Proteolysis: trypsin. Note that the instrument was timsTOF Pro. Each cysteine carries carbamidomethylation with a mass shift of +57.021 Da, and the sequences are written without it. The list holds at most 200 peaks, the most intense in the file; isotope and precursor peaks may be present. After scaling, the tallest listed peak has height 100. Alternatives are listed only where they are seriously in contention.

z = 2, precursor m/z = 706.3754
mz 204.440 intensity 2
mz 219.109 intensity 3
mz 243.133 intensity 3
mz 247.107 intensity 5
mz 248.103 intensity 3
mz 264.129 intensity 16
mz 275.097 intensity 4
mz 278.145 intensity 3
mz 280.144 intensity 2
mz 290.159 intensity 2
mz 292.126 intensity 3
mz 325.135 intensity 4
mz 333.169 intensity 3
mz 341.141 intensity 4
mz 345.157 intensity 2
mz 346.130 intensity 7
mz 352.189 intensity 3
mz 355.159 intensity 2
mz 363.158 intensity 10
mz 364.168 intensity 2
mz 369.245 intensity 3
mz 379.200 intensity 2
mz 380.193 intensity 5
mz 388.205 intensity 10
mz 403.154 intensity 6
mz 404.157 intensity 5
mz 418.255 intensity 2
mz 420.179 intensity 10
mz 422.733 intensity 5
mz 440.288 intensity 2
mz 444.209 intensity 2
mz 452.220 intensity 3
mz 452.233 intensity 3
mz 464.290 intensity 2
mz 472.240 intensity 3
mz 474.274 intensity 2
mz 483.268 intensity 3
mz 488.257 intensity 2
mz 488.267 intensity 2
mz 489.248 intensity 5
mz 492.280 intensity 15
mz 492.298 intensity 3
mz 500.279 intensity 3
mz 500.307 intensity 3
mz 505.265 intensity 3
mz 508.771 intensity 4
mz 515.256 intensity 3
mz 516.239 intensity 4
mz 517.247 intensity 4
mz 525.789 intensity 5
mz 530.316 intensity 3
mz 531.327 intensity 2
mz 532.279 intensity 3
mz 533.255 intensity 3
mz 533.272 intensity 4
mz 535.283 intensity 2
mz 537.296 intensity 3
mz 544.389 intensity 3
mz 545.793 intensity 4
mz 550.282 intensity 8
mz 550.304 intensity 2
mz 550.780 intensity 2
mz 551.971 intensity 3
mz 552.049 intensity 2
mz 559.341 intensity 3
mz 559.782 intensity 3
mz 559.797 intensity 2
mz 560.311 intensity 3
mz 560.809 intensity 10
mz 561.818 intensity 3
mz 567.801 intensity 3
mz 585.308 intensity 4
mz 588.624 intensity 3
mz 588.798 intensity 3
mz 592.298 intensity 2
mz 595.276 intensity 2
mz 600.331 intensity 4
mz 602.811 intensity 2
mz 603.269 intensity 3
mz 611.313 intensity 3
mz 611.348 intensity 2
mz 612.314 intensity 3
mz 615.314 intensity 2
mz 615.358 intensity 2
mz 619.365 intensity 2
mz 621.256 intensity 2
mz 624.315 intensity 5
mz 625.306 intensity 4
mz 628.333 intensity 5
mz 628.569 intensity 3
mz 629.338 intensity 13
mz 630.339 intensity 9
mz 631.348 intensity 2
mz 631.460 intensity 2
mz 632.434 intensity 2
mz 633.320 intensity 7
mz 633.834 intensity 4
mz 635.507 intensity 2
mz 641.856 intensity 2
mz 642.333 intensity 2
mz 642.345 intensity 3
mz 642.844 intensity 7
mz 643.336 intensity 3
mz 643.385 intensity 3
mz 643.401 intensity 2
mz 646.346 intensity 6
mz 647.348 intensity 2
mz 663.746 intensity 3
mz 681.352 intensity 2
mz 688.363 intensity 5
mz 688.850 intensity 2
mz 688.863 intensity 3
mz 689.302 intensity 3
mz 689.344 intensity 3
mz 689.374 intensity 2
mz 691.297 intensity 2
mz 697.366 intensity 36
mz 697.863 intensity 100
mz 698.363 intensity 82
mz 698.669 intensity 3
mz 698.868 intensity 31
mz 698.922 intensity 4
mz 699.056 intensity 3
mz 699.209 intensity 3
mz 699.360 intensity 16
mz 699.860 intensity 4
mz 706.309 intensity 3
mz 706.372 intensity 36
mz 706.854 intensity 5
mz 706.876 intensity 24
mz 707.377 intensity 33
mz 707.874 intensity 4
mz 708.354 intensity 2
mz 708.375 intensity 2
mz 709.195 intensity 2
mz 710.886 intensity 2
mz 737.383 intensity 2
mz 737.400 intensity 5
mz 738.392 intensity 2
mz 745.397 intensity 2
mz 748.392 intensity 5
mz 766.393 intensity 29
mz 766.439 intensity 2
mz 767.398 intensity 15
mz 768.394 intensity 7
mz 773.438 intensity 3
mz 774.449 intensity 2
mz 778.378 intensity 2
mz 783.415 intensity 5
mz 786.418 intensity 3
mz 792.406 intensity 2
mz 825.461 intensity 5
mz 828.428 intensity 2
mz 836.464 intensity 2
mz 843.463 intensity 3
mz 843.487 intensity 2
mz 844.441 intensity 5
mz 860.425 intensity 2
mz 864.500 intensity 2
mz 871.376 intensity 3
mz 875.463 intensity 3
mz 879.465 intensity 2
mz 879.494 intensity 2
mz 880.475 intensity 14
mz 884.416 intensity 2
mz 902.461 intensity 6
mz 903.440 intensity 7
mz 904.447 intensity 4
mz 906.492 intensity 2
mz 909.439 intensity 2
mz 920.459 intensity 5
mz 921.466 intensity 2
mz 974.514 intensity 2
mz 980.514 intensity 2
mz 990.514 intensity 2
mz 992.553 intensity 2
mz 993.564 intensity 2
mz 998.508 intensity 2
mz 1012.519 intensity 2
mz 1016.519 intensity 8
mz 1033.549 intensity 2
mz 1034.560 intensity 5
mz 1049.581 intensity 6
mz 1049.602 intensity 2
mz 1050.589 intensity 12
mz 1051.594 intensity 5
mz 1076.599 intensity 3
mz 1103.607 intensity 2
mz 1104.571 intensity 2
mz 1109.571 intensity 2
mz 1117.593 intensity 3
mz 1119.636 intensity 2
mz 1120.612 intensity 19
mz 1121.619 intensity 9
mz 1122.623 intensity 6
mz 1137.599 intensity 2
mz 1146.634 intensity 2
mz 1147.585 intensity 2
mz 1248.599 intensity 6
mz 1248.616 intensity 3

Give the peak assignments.
ion	m/z
y3+ +TMK	379.200
y4+ +L	492.280
y5+ +H	629.338
y6+ +H	766.393
y7+ +L	879.465
y8+ +L	992.553
y9+ +G	1049.581
y10+ +A	1120.612
y10++	560.809
y11++ +Y	642.345
b2+ +QY	292.126
b3+ +A	363.158
b4+ +G	420.179
b5+ +L	533.272
b6+ +L	646.346
b7+ +H	783.415
b8+ +H	920.459
b9+ +L	1033.549
b10++ +T	567.801
b11++ +M	633.320
y4-H2O+	474.274
y6-H2O+	748.392
y8-NH3++	488.267
y10-NH3+	1103.607
y11-NH3++	633.834
b2-NH3+	275.097
b3-H2O+	345.157
b4-NH3+	403.154
b5-H2O+	515.256
b5-NH3+	516.239
b6-H2O+	628.333
b8-H2O+	902.461
b8-NH3+	903.440
b8-NH3++	452.220
b9-NH3+	1016.519
b9-NH3++	508.771
b11-NH3+	1248.616
b11-H2O++	624.315
a2+	264.129
prec-H2O++	697.366
prec-NH3++	697.863
prec++	706.372
internal LHH	388.205
internal HHLT	489.248
y5+ M+1	630.339
y5+ M+2	631.348
b6+ M+1	647.348
prec-NH3++ M+1	698.363
prec-NH3++ M+2	698.868
prec++ M+1	706.876
prec++ M+2	707.377
prec++ M+3	707.874
y6+ M+1	767.398
b8-NH3+ M+1	904.447
b8+ M+1	921.466
y8+ M+1	993.564
y10+ M+1	1121.619
y10+ M+2	1122.623

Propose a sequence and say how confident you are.
QYAGLLHHLTMK
Confidence: high